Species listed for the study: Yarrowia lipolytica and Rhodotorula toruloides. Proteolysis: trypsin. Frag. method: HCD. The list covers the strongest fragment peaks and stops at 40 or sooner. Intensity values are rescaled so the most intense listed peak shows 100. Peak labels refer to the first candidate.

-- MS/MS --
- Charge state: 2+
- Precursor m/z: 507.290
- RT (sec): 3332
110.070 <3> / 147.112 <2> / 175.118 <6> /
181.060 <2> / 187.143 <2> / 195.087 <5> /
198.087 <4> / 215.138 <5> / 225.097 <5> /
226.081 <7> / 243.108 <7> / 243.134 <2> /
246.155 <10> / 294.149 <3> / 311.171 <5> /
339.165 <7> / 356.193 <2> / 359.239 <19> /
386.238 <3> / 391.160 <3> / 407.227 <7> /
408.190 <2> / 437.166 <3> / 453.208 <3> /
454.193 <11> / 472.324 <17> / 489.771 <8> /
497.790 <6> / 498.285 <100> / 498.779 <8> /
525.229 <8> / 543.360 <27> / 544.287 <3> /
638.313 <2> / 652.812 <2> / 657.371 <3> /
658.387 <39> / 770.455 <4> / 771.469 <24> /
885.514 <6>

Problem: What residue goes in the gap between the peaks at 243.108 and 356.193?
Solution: For a gap of 113.085, the match is leucine or isoleucine (L/I), with residue mass 113.084.

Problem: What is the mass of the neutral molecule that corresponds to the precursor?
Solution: Multiplying (m/z − 1.00728) by 2 gives a neutral mass of 1012.565 Da.

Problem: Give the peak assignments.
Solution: y1 +R at 175.118, y2 +A at 246.155, y3 +L at 359.239, y4 +L at 472.324, y5 +A at 543.360, y6 +D at 658.387, y7 +L at 771.469, y7^2 at 386.238, y8 +N at 885.514, b2 +QN at 243.108, b3 +L at 356.193, b2-18 at 225.097, b2-17 at 226.081, b3-17 at 339.165, b4-18 at 453.208, b4-17 at 454.193, b5-17 at 525.229, b6-17 at 638.313, p-18^2 at 498.285, p-17^2 at 498.779

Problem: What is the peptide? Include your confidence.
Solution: QNLDALLAR
Confidence in the match: very high

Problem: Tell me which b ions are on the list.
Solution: b2 and b3.

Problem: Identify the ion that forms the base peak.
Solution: The ion at m/z 498.285 is p-18^2, corresponding to the whole peptide after loss of water.

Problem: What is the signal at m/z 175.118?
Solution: The peak at m/z 175.118 belongs to y1, i.e. the last residue (R), charge 1+.

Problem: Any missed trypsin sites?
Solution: No.